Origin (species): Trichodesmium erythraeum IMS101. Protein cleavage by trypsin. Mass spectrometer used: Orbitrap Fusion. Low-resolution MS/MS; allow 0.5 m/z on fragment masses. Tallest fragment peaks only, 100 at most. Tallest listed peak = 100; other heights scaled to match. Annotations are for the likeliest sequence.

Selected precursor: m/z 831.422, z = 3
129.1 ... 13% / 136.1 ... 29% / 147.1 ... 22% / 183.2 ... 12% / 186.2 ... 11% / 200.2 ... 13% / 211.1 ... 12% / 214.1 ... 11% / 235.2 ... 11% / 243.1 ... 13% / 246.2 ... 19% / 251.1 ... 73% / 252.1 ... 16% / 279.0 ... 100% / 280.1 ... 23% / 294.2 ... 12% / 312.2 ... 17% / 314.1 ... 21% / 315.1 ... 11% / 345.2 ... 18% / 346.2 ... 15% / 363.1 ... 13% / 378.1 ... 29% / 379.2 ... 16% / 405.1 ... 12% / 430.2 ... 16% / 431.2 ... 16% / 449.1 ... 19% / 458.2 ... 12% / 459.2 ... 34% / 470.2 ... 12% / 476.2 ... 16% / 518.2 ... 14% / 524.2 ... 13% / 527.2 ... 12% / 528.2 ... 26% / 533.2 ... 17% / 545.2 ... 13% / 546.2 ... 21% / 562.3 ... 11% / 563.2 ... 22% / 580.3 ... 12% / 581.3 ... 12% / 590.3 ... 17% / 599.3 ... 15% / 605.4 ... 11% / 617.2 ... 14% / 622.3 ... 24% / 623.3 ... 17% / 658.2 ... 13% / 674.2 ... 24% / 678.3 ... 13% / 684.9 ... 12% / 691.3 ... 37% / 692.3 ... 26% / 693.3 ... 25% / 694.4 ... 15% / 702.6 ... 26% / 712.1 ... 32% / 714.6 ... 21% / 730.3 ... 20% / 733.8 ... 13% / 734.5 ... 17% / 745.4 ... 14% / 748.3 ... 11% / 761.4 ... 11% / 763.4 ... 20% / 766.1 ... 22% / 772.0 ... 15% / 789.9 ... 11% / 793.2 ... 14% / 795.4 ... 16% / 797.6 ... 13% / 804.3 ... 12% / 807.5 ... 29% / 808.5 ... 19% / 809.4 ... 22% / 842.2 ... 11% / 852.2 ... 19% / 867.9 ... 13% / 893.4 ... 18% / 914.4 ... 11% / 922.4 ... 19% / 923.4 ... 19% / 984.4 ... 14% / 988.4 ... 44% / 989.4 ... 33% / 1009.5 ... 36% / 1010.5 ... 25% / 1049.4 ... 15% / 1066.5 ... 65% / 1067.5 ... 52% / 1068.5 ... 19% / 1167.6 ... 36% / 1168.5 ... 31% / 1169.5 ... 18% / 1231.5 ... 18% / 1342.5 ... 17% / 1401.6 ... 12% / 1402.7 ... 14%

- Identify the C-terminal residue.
  Lysine, i.e. K.

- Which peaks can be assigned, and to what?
  129.1 y1-H2O
136.1 Y immonium
147.1 y1
200.2 b2
345.2 b3-H2O
363.1 b3
405.1 y3
458.2 b4-H2O
459.2 b4-NH3
476.2 b4
533.2 y4
545.2 b5-H2O
546.2 b5-NH3
563.2 b5
745.4 y6-H2O
763.4 y6
988.4 y8
989.4 y8 isotope
1009.5 y18 2+
1231.5 y10

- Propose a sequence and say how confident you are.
  QAYLSLLSSGIQNEPQTEKEEK (firm, 99%)

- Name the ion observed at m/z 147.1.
  That's y1 at m/z 147.1, in other words the last residue (K), charge 1+.